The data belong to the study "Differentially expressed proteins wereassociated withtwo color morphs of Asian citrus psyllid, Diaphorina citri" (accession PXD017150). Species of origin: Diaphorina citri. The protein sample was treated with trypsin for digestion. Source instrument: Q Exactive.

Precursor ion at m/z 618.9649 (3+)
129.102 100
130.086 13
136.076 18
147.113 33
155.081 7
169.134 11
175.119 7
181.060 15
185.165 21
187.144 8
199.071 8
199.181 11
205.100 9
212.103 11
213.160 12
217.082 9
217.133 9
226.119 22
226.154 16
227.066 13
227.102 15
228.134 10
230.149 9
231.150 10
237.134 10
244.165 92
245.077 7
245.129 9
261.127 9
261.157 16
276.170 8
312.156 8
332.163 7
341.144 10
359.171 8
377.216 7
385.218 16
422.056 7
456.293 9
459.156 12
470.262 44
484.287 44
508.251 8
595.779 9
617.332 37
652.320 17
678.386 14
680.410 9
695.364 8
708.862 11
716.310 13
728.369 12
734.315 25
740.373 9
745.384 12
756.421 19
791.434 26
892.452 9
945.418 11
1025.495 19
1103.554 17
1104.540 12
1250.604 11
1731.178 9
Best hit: EDMTKFPNFQFPEPK (99%)
Chemical formula: C86H123N19O25S | Mass error: +3.8 ppm | Matched intensity: 48% | Bonds covered: 10 of 14 | Taxon: Diaphorina citri | Precursor neutral mass: 1853.873 Da | Order taken from the database: E1-D2, T4-K5, P7-N8, P12-E13
Ions assigned: 129.102 y1-18, 130.086 y1-17, 147.113 y1, 217.082 a2, 226.154 y2-18, 227.066 b2-18, 244.165 y2, 245.077 b2, 359.171 internal FPN, 377.216 internal TKF, 459.156 b4-18, 470.262 y4, 617.332 y5, 728.369 y6-17, 734.315 b6-18, 740.373 y12^2, 745.384 y6, 892.452 y7, 945.418 b8-18, 1103.554 y9, 1250.604 y10